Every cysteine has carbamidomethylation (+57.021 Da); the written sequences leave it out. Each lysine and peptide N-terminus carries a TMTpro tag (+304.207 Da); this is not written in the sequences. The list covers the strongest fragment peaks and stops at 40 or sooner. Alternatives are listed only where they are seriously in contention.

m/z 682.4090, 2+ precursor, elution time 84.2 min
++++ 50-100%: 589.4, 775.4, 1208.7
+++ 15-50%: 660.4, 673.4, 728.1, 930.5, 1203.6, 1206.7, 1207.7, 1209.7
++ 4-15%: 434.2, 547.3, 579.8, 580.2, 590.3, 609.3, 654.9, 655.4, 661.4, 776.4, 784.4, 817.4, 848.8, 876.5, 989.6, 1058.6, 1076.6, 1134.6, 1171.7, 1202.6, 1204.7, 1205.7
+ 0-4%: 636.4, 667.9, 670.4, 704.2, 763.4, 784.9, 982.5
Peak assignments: b1 434.2, b2 547.3, y5 589.4, y5 13C 590.3, b3 660.4, b3 13C 661.4, p-H2O++ 673.4, b4 775.4, b4 13C 776.4, y7 817.4, b5 876.5, y8 930.5, b6 989.6, b7-H2O 1058.6, b7 1076.6, b8-H2O 1171.7
Possible peptides:
  ELLDTLSIR	near certain, 99%
PTMs: only the fixed ones
Chemical formula: C54[13C]7H107N13[15N]2O19
Calculated monoisotopic mass: 1362.8043 Da
Backbone bonds with an ion: 7 of 8
Protein match: Various polyols ABC transporter, ATP-binding component (KY5_6184, A0A291QHY3)
Position in protein: 128-136
Organism: Streptomyces formicae
Measured neutral mass: 1362.803 Da

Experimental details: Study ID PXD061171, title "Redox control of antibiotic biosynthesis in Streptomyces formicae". The material is from Streptomyces formicae. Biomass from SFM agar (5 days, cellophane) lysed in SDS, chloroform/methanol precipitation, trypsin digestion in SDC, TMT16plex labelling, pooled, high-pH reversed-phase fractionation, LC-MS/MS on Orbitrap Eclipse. Recorded for this sample: material: whole-cell biomass; medium: SFM agar; time: 5 days growth. Proteolysis was carried out with trypsin. The measurements used Orbitrap Eclipse as the mass spectrometer and CID for fragmentation. The fragment scans are low resolution (about ±0.5 m/z).